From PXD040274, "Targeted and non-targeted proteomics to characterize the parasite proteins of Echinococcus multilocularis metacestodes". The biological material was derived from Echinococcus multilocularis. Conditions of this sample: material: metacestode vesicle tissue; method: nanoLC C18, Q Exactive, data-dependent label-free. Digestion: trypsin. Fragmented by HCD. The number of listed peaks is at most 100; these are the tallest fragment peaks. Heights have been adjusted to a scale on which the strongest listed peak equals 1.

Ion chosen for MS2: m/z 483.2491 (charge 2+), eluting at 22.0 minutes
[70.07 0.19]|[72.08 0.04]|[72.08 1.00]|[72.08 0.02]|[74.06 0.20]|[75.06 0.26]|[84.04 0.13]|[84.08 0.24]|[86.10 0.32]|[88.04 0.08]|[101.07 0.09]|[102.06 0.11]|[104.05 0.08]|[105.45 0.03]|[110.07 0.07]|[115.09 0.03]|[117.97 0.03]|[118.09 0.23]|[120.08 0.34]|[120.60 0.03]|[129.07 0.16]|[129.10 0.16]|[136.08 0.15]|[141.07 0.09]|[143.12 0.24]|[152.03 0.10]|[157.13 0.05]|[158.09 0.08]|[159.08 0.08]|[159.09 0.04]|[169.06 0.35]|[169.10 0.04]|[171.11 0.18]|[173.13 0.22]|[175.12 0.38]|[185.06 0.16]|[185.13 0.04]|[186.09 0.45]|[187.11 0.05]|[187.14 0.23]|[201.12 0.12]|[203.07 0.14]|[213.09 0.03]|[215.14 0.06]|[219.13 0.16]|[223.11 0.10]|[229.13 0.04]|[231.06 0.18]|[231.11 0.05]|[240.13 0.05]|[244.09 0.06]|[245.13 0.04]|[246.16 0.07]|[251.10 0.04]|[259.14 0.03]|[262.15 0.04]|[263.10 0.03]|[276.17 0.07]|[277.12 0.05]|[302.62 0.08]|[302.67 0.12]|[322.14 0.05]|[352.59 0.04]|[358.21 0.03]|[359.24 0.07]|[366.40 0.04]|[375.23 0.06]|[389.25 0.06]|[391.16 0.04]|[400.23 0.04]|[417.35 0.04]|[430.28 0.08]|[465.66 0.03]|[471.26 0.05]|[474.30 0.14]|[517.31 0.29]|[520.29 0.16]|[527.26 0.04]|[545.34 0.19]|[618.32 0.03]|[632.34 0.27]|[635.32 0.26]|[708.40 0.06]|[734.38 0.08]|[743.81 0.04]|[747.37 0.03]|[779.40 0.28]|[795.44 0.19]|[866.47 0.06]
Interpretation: GQFDSALAR via the M+1 peak (confidence 0.90); alternatively KVNEFETV (confidence 0.05)
PTMs: none; Elemental formula: C41H65N13O14; Calculated mass: 963.4774 Da; Share of listed intensity explained: 30%; Order not shown by the fragments: G1-Q2
Ion assignments, assuming the first:
* 84.04 = immonium Q-NH3
* 86.10 = immonium L/I
* 88.04 = immonium D
* 101.07 = immonium Q
* 120.08 = immonium F
* 158.09 = a2
* 169.06 = b2-NH3
* 175.12 = y1
* 186.09 = b2
* 229.13 = y2-NH3
* 246.16 = y2
* 359.24 = y3
* 430.28 = y4
* 517.31 = y5
* 632.34 = y6
* 779.40 = y7
Another precursor seems to contribute: VASYAVISR/2 at m/z 483.27, with b2 171.11, y2 262.15, y3 375.23, y4 474.30, y5 545.34, y6 708.40, y7 795.44, y8 866.47